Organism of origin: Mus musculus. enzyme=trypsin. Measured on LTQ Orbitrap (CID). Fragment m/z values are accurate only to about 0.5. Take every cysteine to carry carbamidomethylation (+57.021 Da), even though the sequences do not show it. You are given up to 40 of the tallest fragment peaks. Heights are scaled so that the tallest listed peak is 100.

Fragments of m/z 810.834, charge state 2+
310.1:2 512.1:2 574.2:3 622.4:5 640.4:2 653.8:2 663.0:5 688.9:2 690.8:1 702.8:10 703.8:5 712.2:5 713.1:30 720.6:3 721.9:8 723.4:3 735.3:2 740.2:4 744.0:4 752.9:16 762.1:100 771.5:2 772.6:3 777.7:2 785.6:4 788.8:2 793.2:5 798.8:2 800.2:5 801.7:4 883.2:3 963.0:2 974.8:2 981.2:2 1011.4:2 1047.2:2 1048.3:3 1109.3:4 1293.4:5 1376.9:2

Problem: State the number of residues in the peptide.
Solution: Length: 13 residues.

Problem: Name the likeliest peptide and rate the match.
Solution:
1. TPEALKT[Phospho]PES[Phospho]MEK (confidence 0.99)

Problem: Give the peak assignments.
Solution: {"precursor-H3PO4^2": 762.1, "y11-H2O^2 or y5": 702.8, "y11-H3PO4^2": 663.0, "b6-H2O": 622.4, "a7": 793.2, "y6": 800.2, "y10": 1293.4, "y8": 1109.3, "precursor-H2O^2": 801.7, "y7-H3PO4": 883.2, "b7-H3PO4": 723.4, "y4": 574.2, "b5": 512.1, "b12-H3PO4^2": 688.9, "b6": 640.4, "y8-H3PO4": 1011.4, "b3-H2O": 310.1}

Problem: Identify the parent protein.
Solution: Protein SIX6OS1 (Six6os1, Q9CTN5), residues 421 to 433; the same sequence is also encoded elsewhere (other genes: 1).

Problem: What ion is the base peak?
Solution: The identity of the m/z 762.1 peak is precursor-H3PO4^2: the whole peptide after loss of phosphoric acid.

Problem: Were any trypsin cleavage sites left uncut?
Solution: Yes, 1: after K6.

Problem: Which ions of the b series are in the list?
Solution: b5 and b6.